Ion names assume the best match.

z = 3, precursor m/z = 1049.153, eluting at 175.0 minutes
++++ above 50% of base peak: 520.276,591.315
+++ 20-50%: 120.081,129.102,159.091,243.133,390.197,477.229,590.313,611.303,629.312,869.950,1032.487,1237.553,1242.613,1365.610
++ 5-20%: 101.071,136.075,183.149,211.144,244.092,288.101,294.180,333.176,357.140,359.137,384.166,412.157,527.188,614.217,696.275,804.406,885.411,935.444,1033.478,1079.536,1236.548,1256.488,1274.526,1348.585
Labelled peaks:
101.07 immonium Q
120.08 immonium F
129.10 y1-H2O
136.08 immonium Y
183.15 int(PL-CO)
211.14 int(PL)
243.13 b2
244.09 int(QD)
294.18 y2
520.28 y4
591.32 y5
611.30 b6-H2O
629.31 b6
885.41 y7
1032.49 y8
1242.61 y10
Likeliest peptide: LESPTTPLLDDMDGSQDSPIFMYAPEFK via the M+1 peak
Probability: 90%
Modifications: none
Calculated monoisotopic mass: 3143.4355 Da
Share of listed intensity explained: 53%
Bonds covered: 8 of 27
Neutral mass: 3144.437 Da (M+1 peak)

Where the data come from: Sample organism: Homo sapiens. Experimental condition: method: strong cation exchange fractionation; extract: strong cation exchange peptide fraction; fraction: SCX fraction 4. Proteolytic enzyme: trypsin. Tandem mass spectra were obtained by HCD.